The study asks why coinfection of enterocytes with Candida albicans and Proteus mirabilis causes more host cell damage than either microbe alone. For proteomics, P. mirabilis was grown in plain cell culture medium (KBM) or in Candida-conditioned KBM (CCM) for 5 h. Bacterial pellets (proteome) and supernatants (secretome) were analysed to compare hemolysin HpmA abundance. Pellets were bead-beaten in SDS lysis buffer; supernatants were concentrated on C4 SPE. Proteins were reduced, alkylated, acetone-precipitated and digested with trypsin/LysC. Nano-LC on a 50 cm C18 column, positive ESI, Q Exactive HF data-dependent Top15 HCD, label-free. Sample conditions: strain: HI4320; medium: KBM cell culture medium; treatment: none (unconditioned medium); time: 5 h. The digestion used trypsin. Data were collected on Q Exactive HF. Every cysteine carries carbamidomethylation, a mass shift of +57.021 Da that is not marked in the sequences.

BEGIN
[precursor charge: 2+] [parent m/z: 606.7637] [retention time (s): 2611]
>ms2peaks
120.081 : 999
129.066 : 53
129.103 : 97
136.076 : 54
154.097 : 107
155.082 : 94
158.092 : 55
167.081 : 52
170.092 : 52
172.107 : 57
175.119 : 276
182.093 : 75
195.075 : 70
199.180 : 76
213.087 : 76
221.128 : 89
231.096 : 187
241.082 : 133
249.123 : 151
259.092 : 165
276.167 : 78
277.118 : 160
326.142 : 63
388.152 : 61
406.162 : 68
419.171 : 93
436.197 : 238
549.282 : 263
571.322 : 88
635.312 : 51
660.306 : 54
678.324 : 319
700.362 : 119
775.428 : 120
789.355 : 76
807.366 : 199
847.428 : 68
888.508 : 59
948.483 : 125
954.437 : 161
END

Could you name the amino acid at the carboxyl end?
Arginine, R.

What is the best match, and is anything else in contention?
  EEFEEICTR: 99%

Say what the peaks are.
175.12 (y1); 276.17 (y2); 436.20 (y3); 549.28 (y4); 678.32 (y5); 807.37 (y6); 954.44 (y7); 259.09 (b2); 406.16 (b3); 158.09 (y1-NH3); 419.17 (y3-NH3); 789.36 (y6-H2O); 241.08 (b2-H2O); 388.15 (b3-H2O); 231.10 (a2); 249.12 (int(EF-CO)); 277.12 (int(EF)); 120.08 (imm. F)

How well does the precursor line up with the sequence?
m/z (calc) = 606.7637; error = 0.0 ppm.

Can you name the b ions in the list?
b2 and b3.